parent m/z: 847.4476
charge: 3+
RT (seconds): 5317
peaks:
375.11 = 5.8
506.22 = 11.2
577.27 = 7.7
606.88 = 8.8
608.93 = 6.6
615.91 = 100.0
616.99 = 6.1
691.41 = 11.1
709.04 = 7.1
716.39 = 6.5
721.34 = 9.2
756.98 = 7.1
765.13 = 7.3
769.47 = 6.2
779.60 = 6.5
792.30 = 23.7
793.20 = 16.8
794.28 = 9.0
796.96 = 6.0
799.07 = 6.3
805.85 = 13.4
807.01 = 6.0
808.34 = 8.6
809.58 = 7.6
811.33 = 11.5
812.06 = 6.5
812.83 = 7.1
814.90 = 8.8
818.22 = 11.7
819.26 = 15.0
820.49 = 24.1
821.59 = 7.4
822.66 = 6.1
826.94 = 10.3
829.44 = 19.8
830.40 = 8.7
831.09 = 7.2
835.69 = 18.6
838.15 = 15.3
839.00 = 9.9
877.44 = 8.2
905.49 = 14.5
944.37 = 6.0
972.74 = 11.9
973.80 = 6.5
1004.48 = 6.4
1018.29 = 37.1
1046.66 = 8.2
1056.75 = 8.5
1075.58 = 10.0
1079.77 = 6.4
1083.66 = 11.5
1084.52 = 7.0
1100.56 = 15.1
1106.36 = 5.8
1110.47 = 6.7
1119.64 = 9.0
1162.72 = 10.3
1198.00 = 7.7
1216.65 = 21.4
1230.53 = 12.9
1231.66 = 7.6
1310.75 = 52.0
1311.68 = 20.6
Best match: IISLGIGDTTEPIPEVITNAMAER, high, 99%
Modifications: none | Precursor mass error: +0.2 ppm | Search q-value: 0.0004 | Observed mass: 2539.321 Da | Residues whose order the peaks leave open: I1-I6, G7-D8, T9-E11, P12-I13, P14-E15, A22-R24
Peaks accounted for: 375.11: y3, 506.22: y4, 577.27: y5, 615.91: y11(2+), 691.41: y6, 721.34: y13(2+), 769.47: b8, 792.30: y7, 826.94: y15-18(2+), 877.44: y16-18(2+), 905.49: y8, 972.74: y18(2+), 1004.48: y9, 1018.29: b20(2+), 1083.66: b21(2+), 1100.56: b11, 1230.53: y11, 1231.66: y11+i, 1310.75: b13, 1311.68: b13+i

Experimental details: Proteins were proteolysed with trypsin. Acquired with CID fragmentation. MS2 resolution: low (0.5 m/z tolerance).